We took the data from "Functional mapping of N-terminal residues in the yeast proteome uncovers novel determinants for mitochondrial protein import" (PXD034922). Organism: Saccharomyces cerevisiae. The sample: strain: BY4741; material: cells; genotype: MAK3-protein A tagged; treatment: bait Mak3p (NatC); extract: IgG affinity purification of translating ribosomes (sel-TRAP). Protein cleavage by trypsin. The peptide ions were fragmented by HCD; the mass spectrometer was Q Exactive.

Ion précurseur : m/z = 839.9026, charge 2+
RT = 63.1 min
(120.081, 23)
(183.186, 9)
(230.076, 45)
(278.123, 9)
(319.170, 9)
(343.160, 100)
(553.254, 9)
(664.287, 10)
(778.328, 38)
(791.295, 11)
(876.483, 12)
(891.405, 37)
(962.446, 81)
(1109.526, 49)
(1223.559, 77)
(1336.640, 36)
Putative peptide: NDLLNFALNSEEGSR
Match confidence: firm
PTMs: none | Error: -3.1 ppm | Intensity explained: 93% | Observed mass: 1677.791 Da | Residues the ladder does not order: N1-D2, S10-E12, G13-R15
Fragment ions: immonium F = 120.08 | b2 = 230.08 | y3 = 319.17 | b3 = 343.16 | b5-NH3 = 553.25 | y6 = 664.29 | y7 = 778.33 | y8 = 891.41 | y9 = 962.45 | y10 = 1109.53 | y11 = 1223.56 | y12 = 1336.64